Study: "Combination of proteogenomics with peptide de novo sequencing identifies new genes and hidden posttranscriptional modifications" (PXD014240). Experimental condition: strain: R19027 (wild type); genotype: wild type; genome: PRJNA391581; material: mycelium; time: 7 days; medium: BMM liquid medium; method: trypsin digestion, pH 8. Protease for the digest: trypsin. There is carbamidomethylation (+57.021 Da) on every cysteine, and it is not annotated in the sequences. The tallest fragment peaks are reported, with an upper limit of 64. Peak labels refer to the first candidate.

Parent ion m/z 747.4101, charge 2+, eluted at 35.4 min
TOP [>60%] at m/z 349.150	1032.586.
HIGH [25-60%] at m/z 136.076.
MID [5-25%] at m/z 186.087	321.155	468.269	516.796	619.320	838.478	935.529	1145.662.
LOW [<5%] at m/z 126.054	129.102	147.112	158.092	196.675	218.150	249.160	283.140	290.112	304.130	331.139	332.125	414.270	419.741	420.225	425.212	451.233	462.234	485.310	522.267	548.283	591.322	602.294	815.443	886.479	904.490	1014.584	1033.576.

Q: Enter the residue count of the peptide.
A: Residue count: 14.

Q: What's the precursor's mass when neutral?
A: Computed: 1492.806 Da. Method: (m/z − 1.00728) × 2.

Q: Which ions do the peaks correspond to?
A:
- y1, 147.112
- y2, 218.150
- y4, 414.270
- y5, 485.310
- y8, 838.478
- y8(2+), 419.741
- y9, 935.529
- y9(2+), 468.269
- y10, 1032.586
- y10(2+), 516.796
- y11, 1145.662
- b2, 186.087
- b3, 349.150
- b4, 462.234
- y1-H2O, 129.102
- b3-H2O, 331.139
- b3-NH3, 332.125
- a2, 158.092
- a3, 321.155
- int. PPPQ, 420.225
- int. PQQA, 425.212
- int. PPQQA, 522.267
- int. PPPQQ, 548.283
- int. PPPQQA, 619.320
- imm. Y, 136.076

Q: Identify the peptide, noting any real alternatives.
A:
  NAYIPPPQQAPVAK (almost certain)

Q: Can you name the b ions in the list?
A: b2, b3 and b4.

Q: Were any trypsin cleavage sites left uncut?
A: Count: 0.

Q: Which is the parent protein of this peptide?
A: SH3 domain-containing protein (SMACR_07376, A0A8S8ZRZ9), residues 232 to 245.

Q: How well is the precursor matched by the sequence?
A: +1.2 ppm, based on a calculated m/z of 747.4092.